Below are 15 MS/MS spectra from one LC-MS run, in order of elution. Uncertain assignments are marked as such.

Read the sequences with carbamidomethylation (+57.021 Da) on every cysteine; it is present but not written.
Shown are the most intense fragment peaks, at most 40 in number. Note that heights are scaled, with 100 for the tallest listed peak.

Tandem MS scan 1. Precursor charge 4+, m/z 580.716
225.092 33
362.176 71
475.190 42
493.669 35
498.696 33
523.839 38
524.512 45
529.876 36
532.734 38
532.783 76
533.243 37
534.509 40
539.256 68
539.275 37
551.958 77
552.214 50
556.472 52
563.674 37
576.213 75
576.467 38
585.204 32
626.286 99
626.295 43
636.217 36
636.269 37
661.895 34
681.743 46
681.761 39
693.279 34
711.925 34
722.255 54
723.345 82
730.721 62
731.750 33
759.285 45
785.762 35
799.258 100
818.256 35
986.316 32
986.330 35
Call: DGY(+79.97)GRDRDY(+79.97)SDHPSGGSYR 0.45; DGYGRDRDY(+79.97)S(+79.97)DHPSGGSYR 0.05; DGY(+79.97)GRDRDYS(+79.97)DHPSGGSYR 0.05; something unlisted 0.45
Same sequence; the site is what is uncertain.
Annotation (top candidate): b12++ (799.258); y6 (626.286); y7 (723.345); y18++++ (551.958); parent-H2O++++ (576.213); y7++ (362.176); y5 (539.256); b11++ (730.721); y18++++ isotope (552.214); parent-NH3++++ (576.467)

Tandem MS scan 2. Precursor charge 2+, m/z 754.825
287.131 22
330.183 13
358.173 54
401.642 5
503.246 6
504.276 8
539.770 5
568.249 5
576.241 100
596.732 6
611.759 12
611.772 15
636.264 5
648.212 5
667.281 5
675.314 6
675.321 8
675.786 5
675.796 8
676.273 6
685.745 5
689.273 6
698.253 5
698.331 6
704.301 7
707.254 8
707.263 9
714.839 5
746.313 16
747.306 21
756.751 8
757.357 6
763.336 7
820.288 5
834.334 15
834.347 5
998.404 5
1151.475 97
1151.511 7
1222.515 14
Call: TGQAPGYSY(+79.97)TAANK 0.99
Annotation: y10++ (576.241); y10 (1151.475); b4 (358.173); b3 (287.131); y6 (747.306); parent-NH3++ (746.313); y7 (834.334); y11 (1222.515); y11++ (611.759); y5 (504.276); y13++ (704.301); b7 (675.314); y12-NH3++ (667.281); y12++ (675.786)

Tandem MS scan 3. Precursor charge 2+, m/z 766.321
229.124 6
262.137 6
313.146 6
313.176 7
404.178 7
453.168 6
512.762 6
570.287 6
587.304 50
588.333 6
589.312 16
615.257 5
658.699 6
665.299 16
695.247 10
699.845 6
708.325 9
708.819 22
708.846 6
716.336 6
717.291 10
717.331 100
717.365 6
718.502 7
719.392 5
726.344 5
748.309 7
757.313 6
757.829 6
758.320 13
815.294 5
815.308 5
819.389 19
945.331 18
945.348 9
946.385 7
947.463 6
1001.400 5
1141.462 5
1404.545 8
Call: KDS(+79.97)SSQTMPVEDK 0.55; KDSS(+79.97)SQTMPVEDK 0.25; KDSSS(+79.97)QTMPVEDK 0.15
Same sequence; the site is what is uncertain.
Annotation (top candidate): parent-H3PO4++ (717.331); y5 (587.304); y7 (819.389); b8 (945.331); b6-H2O (695.247); int. SSQT (404.178); b3-H3PO4 (313.146); y5-NH3 (570.287); y2 (262.137); y8 (947.463); parent-H2O++ (757.313); b10 (1141.462)

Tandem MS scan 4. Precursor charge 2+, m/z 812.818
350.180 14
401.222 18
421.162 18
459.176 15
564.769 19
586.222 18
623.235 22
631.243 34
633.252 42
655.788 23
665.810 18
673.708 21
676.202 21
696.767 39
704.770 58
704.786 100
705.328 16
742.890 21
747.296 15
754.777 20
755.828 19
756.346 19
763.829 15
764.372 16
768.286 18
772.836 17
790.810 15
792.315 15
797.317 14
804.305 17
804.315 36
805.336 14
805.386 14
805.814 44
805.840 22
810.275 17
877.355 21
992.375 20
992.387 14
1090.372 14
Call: TDFGPDDDTY(+79.97)RSR 0.45; TDFGPDDDTYRS(+79.97)R 0.25; TDFGPDDDT(+79.97)YRSR 0.20
Same sequence; the site is what is uncertain.
Annotation (top candidate): y11++ (704.786); b6 (633.252); y10++ (631.243); y6 (877.355); y3-NH3 (401.222); parent-NH3++ (804.305); parent-H3PO4++ (763.829); y8-NH3 (1090.372); y7 (992.387)

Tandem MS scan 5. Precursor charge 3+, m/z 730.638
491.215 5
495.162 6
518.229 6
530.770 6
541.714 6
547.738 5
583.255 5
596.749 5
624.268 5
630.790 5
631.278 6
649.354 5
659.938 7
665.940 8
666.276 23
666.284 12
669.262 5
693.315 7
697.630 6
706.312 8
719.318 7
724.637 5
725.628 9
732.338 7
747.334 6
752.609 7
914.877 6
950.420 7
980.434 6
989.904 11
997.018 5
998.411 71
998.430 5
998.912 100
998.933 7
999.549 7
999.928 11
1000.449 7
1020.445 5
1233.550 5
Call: GHPAGGEENMTETDAFY(+79.97)KR 0.60; something unlisted 0.40
Annotation: y17++ isotope (998.912); y17++ (998.411); y17-NH3++ (989.904); y17+++ (665.940); y4 (693.315); y7 (980.434); y5-NH3 (747.334); parent-H2O+++ (724.637); b12-H2O++ (596.749)

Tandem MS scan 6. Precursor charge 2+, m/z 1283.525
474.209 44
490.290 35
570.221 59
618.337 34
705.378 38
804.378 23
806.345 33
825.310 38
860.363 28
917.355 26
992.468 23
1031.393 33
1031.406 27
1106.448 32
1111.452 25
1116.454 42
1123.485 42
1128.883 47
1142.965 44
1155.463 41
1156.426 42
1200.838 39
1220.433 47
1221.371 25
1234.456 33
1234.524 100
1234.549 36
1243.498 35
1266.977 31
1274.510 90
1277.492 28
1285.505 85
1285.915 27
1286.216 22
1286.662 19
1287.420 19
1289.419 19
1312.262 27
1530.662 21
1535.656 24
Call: AADSQNSGEGNTGAAESSFS(+79.97)QEVSR 0.25; AADSQNSGEGNTGAAESS(+79.97)FSQEVSR 0.15; AADSQNSGEGNTGAAES(+79.97)SFSQEVSR 0.10; AADSQNSGEGNTGAAESSFSQEVS(+79.97)R 0.10; something unlisted 0.40
Same sequence; the site is what is uncertain.
Annotation (top candidate): parent-H3PO4++ (1234.524); parent-H2O++ (1274.510); b6-NH3 (570.221); b14-NH3 (1243.498); y9 (1106.448); b11 (1031.406); b10 (917.355); y21++ (1111.452); y14 (1535.656)

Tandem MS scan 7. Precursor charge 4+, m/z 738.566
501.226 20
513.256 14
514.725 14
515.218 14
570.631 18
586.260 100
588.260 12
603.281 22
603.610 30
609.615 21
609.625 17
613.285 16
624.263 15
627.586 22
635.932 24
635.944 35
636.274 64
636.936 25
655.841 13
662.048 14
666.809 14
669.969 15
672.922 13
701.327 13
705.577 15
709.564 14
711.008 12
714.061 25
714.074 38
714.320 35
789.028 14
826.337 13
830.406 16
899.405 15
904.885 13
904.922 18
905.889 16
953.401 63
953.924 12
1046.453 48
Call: RGEGDAPFSEPGTTSTQRPSS(+79.97)PET(+79.97)ATK 0.10; RGEGDAPFSEPGTTS(+79.97)TQRPSS(+79.97)PETATK 0.05; RGEGDAPFSEPGTTSTQRPSS(+79.97)PETAT(+79.97)K 0.05; RGEGDAPFSEPGTTSTQRPS(+79.97)S(+79.97)PETATK 0.05; something unlisted 0.75
Same sequence; the site is what is uncertain.
Annotation (top candidate): b6 (586.260); y17++ (953.401); b10 (1046.453); parent-H3PO4++++ (714.074); parent-H3PO4++++ isotope (714.320); y17+++ (635.932); b9-H2O (899.405); b10-H2O++ (514.725); b5 (515.218); y16++ (904.885)

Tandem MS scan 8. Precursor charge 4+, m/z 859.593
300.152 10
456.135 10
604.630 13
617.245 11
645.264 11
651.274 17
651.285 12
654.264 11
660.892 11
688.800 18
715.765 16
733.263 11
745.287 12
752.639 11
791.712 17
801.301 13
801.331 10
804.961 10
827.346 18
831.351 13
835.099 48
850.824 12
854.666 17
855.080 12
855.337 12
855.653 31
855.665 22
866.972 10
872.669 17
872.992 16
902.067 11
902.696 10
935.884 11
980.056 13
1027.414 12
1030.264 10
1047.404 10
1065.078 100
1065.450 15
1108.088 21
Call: no confident match

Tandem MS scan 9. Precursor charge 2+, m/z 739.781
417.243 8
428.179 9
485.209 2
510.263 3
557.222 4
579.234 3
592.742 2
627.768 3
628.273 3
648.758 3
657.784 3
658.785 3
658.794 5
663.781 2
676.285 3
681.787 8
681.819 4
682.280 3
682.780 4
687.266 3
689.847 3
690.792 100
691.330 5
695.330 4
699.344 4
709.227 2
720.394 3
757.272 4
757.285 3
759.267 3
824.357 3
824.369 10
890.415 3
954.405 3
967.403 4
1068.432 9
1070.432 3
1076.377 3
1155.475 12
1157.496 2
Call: GS(+79.97)VSDEEM(+15.99)MELR 0.50; GS(+79.97)VSDEEMM(+15.99)ELR 0.50
Same sequence; the site is what is uncertain.
Annotation (top candidate): parent-H3PO4++ (690.792); y9 (1155.475); y6 (824.369); y8 (1068.432); b5-H3PO4 (428.179); y3 (417.243); b6-H3PO4 (557.222); y5 (695.330); y10++ isotope (628.273); y10++ (627.768)

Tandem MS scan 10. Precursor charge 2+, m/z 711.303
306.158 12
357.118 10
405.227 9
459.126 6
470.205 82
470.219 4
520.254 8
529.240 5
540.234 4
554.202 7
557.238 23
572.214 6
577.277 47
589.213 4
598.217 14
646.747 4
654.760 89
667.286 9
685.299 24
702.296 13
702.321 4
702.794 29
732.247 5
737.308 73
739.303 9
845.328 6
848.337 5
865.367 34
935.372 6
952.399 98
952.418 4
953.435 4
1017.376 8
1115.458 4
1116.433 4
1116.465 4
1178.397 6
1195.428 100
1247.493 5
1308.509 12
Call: ILY(+79.97)SQCGDVMR 0.99
Annotation: y9 (1195.428); y8 (952.399); y10++ (654.760); b3 (470.205); y6 (737.308); y5 (577.277); y7 (865.367); parent-NH3++ (702.794); b5 (685.299); b4 (557.238); y9++ (598.217); parent-H2O++ (702.296); y10 (1308.509); y2 (306.158); b5-H2O (667.286); y3 (405.227); b8 (1017.376); y4 (520.254); b6 (845.328); y8-NH3 (935.372); int. Y(+79.97)SQ (459.126); int. LY(+79.97)SQ (572.214); y9-NH3 (1178.397); a4 (529.240); y7-NH3 (848.337); b10 (1247.493); y9-H2O++ (589.213); b9 (1116.433)

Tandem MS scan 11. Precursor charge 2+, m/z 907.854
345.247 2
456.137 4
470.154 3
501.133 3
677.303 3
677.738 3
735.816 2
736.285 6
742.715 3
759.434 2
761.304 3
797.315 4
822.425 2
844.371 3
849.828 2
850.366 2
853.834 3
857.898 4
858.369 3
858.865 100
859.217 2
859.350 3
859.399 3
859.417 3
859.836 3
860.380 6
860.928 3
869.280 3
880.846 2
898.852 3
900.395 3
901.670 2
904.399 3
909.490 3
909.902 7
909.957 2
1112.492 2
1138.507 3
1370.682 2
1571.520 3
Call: (+42.01)-S(+79.97)DQDHSMDEMTAVVK 0.40; (+42.01)-SDQDHS(+79.97)MDEMTAVVK 0.15; (+42.01)-SDQDHSMDEMT(+79.97)AVVK 0.05; something unlisted 0.40
Same sequence; the site is what is uncertain.
Annotation (top candidate): parent-H3PO4++ (858.865); b13-H3PO4++ (736.285); b4-H3PO4 (470.154); parent-H2O++ (898.852); y3 (345.247)

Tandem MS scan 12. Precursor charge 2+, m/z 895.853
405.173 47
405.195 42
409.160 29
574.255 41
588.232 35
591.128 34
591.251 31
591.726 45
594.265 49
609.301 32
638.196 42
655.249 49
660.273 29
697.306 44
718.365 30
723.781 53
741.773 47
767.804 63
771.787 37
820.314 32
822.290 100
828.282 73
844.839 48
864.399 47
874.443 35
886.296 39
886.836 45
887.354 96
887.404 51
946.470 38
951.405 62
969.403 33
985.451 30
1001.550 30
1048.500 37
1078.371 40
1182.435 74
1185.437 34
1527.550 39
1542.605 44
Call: TFCSLSCLSSY(+79.97)EEK 0.80; TFCSLSCLSS(+79.97)YEEK 0.05; something unlisted 0.15
Same sequence; the site is what is uncertain.
Annotation (top candidate): y6 (822.290); parent-NH3++ (887.354); y9 (1182.435); b8-H2O (951.405); y9++ (591.726); parent-H2O++ (886.836); y12 (1542.605); y3 (405.195); y8-NH3 (1078.371); y12++ (771.787); b8 (969.403); b5-H2O (591.251); b3 (409.160)

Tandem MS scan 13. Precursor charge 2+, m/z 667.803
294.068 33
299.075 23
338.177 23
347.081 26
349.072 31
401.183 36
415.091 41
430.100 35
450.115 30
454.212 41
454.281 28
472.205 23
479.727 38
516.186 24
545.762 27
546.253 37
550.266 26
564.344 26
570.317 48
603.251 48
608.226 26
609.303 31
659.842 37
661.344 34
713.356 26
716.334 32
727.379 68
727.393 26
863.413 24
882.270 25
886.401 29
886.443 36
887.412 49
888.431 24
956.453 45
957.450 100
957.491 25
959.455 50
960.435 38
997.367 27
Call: EAEAAFLNVY(+79.97)K 0.90
Annotation: y4 (603.251); y5 (716.334); y6 (863.413); b5 (472.205)

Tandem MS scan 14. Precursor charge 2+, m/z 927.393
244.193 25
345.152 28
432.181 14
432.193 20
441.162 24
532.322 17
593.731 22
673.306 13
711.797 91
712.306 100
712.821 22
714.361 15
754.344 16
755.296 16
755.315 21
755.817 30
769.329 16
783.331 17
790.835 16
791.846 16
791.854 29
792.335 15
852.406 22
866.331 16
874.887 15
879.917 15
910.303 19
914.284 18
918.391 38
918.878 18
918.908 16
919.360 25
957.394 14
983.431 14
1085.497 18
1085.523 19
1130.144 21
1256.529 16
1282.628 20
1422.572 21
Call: SWASPVY(+79.97)TEADGTFSR 0.90
Annotation: y12++ (711.797); parent-H2O++ (918.391); y13++ isotope (755.817); b3 (345.152); y12 (1422.572); y13++ (755.315); b4 (432.193); parent-NH3++ (918.878); y14++ (790.835); y15-H2O++ (874.887); y9 (983.431)

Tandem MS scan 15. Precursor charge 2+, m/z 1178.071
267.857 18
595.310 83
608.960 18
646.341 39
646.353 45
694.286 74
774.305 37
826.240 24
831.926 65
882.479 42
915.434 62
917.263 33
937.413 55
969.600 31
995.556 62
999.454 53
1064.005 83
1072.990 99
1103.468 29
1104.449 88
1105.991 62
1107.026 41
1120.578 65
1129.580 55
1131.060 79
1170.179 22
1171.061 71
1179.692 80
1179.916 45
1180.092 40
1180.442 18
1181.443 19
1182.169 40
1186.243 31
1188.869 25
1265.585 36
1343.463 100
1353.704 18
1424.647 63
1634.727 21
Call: LPISDS(+79.97)PPDTQEIHVIEQEK 0.80; LPIS(+79.97)DSPPDTQEIHVIEQEK 0.05
Same sequence; the site is what is uncertain.
Annotation (top candidate): y18++ (1072.990); b6-H3PO4 (595.310); y18-H2O++ (1064.005); y14++ (831.926); y15++ (915.434); y8 (995.556); y7 (882.479); y5 (646.341); b10 (1103.468); y11 (1353.704)

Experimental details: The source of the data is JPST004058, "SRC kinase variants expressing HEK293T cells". The specimen is from Homo sapiens. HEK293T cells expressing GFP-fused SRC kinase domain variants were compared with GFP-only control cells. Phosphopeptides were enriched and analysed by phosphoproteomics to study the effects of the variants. Sample details: strain: HEK293T; material: cell lysate; extract: TiO2 phosphopeptide enrichment. Enzyme: trypsin.